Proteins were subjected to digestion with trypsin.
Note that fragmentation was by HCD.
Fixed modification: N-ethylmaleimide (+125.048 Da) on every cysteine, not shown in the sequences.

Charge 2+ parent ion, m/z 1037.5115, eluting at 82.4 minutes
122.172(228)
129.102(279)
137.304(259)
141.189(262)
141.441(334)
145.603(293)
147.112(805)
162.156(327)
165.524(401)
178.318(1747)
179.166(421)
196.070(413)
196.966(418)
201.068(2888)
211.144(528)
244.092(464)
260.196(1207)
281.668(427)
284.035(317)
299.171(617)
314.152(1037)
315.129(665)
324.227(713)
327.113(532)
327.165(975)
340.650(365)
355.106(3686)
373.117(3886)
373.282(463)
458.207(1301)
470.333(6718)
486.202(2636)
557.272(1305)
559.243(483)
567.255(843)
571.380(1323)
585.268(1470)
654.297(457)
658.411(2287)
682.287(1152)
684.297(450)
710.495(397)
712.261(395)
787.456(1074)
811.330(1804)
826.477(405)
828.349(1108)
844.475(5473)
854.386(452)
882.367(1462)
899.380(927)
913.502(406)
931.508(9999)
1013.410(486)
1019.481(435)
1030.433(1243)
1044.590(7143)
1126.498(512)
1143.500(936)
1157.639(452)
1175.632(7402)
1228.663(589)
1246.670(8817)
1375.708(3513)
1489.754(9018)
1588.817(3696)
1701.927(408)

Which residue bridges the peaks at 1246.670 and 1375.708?
That is a gap of 129.038, so it matches glutamate (E) (residue mass 129.043).

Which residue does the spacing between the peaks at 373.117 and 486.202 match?
The two peaks differ by 113.085; this matches leucine or isoleucine (L/I), residue mass 113.084.

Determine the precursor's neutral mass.
2073.008 Da. Working: subtract the proton mass 1.00728 from the m/z, then multiply by 2.

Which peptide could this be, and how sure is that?
1. GSCIVNEAMLSGESTPLLK (confidence 0.99)

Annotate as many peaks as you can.
129.102 (y1-H2O), 147.112 (y1), 211.144 (internal PL), 244.092 (internal NE), 260.196 (y2), 315.129 (internal NEA), 324.227 (internal PLL), 355.106 (b3-H2O), 373.117 (b3), 373.282 (y3), 458.207 (a4), 470.333 (y4), 486.202 (b4), 557.272 (a5), 567.255 (b5-H2O), 571.380 (y5), 585.268 (b5), 658.411 (y6), 682.287 (b6-NH3), 787.456 (y7), 811.330 (b7-NH3), 828.349 (b7), 844.475 (y8), 882.367 (b8-NH3), 913.502 (y9-H2O), 931.508 (y9), 1013.410 (b9-NH3), 1030.433 (b9), 1044.590 (y10), 1126.498 (b10-NH3), 1175.632 (y11), 1228.663 (y12-H2O), 1246.670 (y12), 1375.708 (y13), 1489.754 (y14), 1588.817 (y15)

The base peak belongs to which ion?
The peak at m/z 931.508 is the ion y9, which here means the last 9 residues (SGESTPLLK), charge 1+.

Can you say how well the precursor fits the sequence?
Calc. m/z 1037.5134, error -1.8 ppm.

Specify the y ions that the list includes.
y1, y2, y3, y4, y5, y6, y7, y8, y9, y10, y11, y12, y13, y14 and y15.

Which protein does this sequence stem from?
BY PROTMAP: gi|342320632|gb|EGU12571.1| Endoplasmic reticulum Ca-transporting P-type ATPase [Rhodotorula glutinis ATCC 204091] (FGENESH: predicted gene_1.103, A0A0K3C6G6, Rhodotorula toruloides), residues 373 to 391 (shared; other genes: 3).